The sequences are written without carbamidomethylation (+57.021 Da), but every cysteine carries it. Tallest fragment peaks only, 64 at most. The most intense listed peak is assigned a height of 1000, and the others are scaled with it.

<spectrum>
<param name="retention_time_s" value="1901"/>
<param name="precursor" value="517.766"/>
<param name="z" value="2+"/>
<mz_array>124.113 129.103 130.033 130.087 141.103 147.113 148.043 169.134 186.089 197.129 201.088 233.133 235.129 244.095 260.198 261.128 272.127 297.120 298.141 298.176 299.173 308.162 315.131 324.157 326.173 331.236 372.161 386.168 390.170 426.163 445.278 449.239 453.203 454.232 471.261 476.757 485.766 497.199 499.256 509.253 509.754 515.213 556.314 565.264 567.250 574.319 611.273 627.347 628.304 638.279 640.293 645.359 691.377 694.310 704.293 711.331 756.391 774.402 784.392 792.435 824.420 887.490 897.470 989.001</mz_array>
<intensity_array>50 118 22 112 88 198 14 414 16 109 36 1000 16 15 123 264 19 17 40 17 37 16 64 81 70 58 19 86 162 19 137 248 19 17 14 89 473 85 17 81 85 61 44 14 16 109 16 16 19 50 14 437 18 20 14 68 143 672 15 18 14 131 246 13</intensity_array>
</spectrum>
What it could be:
1. M[Oxidation]LEAENALK | secure, 99%
Chemical formula: C43H75N11O16S | Calculated monoisotopic mass: 1033.5114 Da | Intensity explained: 73% | Bond coverage: 8 of 8 | Taxon: Homo sapiens | Order taken from the database: none
Peak assignments:
129.103 y(1)-H2O
130.087 y(1)-NH3
147.113 y(1)
186.089 NA internal
197.129 b(2)-CH4SO
201.088 EA internal
233.133 a(2)
244.095 EN internal
260.198 y(2)
261.128 b(2)
297.120 AEN-H2O internal
299.173 NAL internal
315.131 AEN internal
326.173 b(3)-CH4SO
331.236 y(3)
372.161 b(3)-H2O
386.168 AENA internal
390.170 b(3)
445.278 y(4)
485.766 precursor-CH4SO 2+
509.253 precursor-NH3 2+
509.754 precursor-NH3 2+ 13C
556.314 y(5)-H2O
574.319 y(5)
627.347 y(6)-H2O
640.293 b(6)-CH4SO
645.359 y(6)
704.293 b(6)
711.331 b(7)-CH4SO
756.391 y(7)-H2O
774.402 y(7)
824.420 b(8)-CH4SO
887.490 y(8)

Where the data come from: The sample under study is from Homo sapiens. Proteolysis: trypsin. Fragmented using HCD.